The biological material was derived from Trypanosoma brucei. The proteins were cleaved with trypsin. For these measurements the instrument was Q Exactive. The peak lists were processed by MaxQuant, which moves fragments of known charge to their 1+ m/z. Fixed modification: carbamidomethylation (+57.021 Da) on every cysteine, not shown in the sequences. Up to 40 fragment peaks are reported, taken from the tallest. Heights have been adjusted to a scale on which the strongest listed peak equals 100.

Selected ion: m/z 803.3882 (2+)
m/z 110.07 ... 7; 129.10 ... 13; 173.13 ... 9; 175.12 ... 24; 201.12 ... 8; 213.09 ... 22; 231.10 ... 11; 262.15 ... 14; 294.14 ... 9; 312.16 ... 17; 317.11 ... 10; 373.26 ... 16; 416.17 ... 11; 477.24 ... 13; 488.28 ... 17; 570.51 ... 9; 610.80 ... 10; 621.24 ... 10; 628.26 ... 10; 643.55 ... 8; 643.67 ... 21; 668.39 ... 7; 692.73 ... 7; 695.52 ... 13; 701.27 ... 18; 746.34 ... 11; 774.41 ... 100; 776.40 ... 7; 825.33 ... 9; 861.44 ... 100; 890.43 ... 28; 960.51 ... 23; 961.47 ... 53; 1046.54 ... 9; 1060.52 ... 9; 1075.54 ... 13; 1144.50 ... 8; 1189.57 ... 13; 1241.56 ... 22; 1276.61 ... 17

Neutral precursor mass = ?
Applying (m/z − 1.00728) × 2 yields 1604.762 Da.

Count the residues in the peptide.
15 residues long.

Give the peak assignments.
175.12 y1, 262.15 y2, 477.24 y4, 774.41 y7, 861.44 y8, 960.51 y9, 1075.54 y10, 1189.57 y11, 1276.61 y12, 231.10 b2, 213.09 b2-H2O, 312.16 b3-H2O, 628.26 b6-H2O, 173.13 internal TV-CO, 201.12 internal TV, 317.11 internal SND, 416.17 internal VSND

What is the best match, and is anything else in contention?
{"ETVSNDVSPTVNTSR": 0.99}

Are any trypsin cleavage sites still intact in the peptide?
It has none.